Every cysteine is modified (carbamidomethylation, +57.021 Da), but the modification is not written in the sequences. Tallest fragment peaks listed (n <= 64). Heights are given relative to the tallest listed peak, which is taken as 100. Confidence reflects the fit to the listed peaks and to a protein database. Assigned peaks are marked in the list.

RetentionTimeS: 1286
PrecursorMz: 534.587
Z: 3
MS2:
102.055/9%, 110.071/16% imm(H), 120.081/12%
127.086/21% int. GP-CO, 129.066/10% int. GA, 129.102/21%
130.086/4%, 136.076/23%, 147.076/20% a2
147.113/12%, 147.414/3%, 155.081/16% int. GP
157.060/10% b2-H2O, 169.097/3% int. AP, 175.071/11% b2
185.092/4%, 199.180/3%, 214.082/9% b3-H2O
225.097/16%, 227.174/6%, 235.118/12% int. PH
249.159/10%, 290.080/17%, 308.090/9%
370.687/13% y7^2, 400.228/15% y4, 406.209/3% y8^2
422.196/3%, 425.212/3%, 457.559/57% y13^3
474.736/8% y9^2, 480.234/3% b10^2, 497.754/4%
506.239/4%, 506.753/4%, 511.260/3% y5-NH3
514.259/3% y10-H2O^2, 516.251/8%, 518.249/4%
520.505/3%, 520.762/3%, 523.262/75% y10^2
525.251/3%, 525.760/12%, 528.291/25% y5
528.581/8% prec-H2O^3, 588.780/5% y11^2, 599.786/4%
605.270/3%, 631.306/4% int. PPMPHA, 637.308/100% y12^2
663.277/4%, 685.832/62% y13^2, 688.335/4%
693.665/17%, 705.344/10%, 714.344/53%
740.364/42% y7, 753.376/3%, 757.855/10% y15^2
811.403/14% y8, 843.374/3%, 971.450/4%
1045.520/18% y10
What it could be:
1. SSGPPMPHAPDQPGAR	99%
Mods: none | Matched intensity: 66% | Cleavages seen: 12 of 15 | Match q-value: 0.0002 | Observed mass: 1600.739 Da

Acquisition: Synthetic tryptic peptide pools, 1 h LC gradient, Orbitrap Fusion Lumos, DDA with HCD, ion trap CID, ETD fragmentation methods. Experimental condition: run type: standard; material: synthetic tryptic peptide pool. Fragmentation was carried out by HCD. No biological sample was used; the peptides were synthesised.